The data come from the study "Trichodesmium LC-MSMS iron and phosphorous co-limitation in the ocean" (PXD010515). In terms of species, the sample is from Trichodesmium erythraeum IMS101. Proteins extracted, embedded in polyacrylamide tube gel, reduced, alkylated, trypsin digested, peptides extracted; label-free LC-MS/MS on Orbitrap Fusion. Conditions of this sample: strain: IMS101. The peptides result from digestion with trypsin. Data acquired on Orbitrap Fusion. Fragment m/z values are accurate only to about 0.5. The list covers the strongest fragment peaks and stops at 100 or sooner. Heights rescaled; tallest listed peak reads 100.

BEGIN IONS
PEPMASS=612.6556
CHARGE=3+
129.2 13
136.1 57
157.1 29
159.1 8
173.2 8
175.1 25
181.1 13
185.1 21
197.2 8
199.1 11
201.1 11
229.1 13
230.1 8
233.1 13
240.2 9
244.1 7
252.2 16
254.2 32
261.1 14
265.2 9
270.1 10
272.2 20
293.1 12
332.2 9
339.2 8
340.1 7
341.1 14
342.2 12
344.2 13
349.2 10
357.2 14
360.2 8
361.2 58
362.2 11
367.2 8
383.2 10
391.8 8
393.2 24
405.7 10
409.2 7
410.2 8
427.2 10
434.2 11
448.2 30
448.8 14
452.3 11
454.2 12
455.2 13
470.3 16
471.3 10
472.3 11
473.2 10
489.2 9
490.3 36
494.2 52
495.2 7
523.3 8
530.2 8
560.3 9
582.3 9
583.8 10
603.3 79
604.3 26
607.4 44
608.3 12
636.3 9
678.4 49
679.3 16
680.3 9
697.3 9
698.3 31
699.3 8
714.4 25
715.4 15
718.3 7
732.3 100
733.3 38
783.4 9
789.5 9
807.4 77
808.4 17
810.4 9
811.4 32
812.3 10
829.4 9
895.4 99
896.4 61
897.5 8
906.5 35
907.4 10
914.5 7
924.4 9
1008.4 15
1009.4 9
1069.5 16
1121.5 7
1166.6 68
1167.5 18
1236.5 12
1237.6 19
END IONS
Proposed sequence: QETIKDLLYEIEWR
Assignment confidence: near certain
Modifications: none
Formula: C84H130N20O26
Calculated mass: 1834.9465 Da
Explained intensity: 45%
Backbone bonds with an ion: 10 of 13
Protein: Beta-ketoacyl synthase (Tery_3819, Q10Y11)
Residues: 1208-1221
Species: Trichodesmium erythraeum
Labelled peaks:
136.1  immonium Y
157.1  y1-H2O
159.1  immonium W
175.1  y1
181.1  y2++
341.1  b3-H2O
344.2  y2-NH3
361.2  y2
362.2  y2 13C
405.7  b7-H2O++
448.2  y6++
454.2  b4-H2O
455.2  b4-NH3
472.3  b4
490.3  y3
582.3  b5-H2O
603.3  y4
604.3  y4 13C
698.3  b6-NH3
699.3  b6-NH3 13C
714.4  y5-H2O
732.3  y5
733.3  y5 13C
810.4  b7-H2O
895.4  y6
896.4  y6 13C
1008.4  y7
1009.4  y7 13C
1121.5  y8
1236.5  y9